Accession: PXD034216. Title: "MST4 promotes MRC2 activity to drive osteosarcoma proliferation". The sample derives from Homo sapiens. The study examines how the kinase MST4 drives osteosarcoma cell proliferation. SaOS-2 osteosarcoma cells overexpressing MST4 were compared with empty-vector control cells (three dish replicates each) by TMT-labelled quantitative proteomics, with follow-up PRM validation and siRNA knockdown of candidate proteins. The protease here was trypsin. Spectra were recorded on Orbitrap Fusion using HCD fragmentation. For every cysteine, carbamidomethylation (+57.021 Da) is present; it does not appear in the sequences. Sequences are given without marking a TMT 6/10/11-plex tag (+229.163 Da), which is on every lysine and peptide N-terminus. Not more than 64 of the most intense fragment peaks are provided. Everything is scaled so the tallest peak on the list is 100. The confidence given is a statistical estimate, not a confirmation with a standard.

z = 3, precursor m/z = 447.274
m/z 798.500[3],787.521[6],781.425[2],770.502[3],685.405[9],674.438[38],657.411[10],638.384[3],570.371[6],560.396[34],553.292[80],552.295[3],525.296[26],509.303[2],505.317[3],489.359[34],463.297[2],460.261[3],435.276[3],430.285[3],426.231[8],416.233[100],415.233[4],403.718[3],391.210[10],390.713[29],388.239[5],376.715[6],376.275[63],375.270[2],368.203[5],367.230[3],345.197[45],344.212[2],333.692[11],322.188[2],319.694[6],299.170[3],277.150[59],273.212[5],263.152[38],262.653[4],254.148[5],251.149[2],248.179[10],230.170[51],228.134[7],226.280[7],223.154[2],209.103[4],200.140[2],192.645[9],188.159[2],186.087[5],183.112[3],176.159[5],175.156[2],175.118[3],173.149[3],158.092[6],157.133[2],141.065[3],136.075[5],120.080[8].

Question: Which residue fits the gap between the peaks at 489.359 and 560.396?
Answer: A difference of 71.037 is observed; it matches alanine (A), residue mass 71.037.

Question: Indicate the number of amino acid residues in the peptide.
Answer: Residue count: 8.

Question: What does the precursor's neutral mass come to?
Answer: 1338.800 Da, i.e. (m/z − 1.00728) × 3.

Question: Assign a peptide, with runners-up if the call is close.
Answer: N(deam)AHLNALK
Probability correct: 0.99

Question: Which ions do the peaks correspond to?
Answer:
376.275 → y1
489.359 → y2
560.396 → y3
674.438 → y4
787.521 → y5
345.197 → b1
416.233 → b2
553.292 → b3
277.150 → b3^2+
333.692 → b4^2+
390.713 → b5^2+
426.231 → b6^2+
657.411 → y4-NH3
770.502 → y5-NH3
388.239 → a2
525.296 → a3
158.092 → internal NA-CO
186.087 → internal NA
200.140 → internal LN-CO
209.103 → internal AH
223.154 → internal HL-CO
228.134 → internal LN
251.149 → internal HL
299.170 → internal LNA
322.188 → internal AHL
230.170 → tag ion

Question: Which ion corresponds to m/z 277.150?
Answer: m/z: 277.150 | Ion: b3^2+ | Description: the first 3 residues (NAH), charge 2+

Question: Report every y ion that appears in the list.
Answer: y1, y2, y3, y4 and y5.

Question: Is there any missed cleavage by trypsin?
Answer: Zero missed sites.